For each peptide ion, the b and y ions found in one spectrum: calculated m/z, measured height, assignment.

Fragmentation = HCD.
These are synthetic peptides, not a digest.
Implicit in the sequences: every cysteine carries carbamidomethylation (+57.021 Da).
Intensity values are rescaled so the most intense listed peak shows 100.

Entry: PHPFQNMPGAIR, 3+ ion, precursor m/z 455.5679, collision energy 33
BEGIN PEAKS
mz:175.119 ab:13 y1
mz:235.119 ab:17 b2
mz:257.161 ab:14 y5(2+)
mz:288.203 ab:1 y2
mz:304.153 ab:3 b5(2+)
mz:332.172 ab:1 b3
mz:359.240 ab:2 y3
mz:361.174 ab:5 b6(2+)
mz:416.262 ab:17 y4
mz:479.240 ab:4 b4
mz:513.314 ab:100 y5
mz:517.266 ab:1 y9(2+)
mz:607.299 ab:11 b5
mz:644.355 ab:2 y6
mz:721.342 ab:24 b6
mz:758.398 ab:3 y7
mz:852.382 ab:1 b7
END PEAKS

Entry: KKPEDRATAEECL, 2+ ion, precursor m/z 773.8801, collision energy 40
BEGIN PEAKS
mz:132.102 ab:5 y1
mz:257.197 ab:27 b2
mz:292.133 ab:33 y2
mz:628.318 ab:3 b11(2+)
mz:645.785 ab:2 y11(2+)
mz:708.333 ab:3 b12(2+)
mz:709.833 ab:3 y12(2+)
mz:949.441 ab:20 y8
mz:1064.468 ab:16 y9
mz:1126.585 ab:4 b10
mz:1193.510 ab:7 y10
mz:1255.628 ab:6 b11
mz:1290.563 ab:100 y11
mz:1418.658 ab:4 y12
END PEAKS

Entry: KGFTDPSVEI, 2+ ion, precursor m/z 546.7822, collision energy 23
BEGIN PEAKS
mz:132.102 ab:39 y1
mz:261.145 ab:26 y2
mz:333.192 ab:1 b3
mz:360.213 ab:1 y3
mz:367.179 ab:1 b7(2+)
mz:416.714 ab:5 b8(2+)
mz:434.240 ab:2 b4
mz:481.235 ab:12 b9(2+)
mz:544.298 ab:3 y5
mz:549.267 ab:12 b5
mz:733.352 ab:26 b7
mz:832.420 ab:100 b8
mz:961.463 ab:80 b9
END PEAKS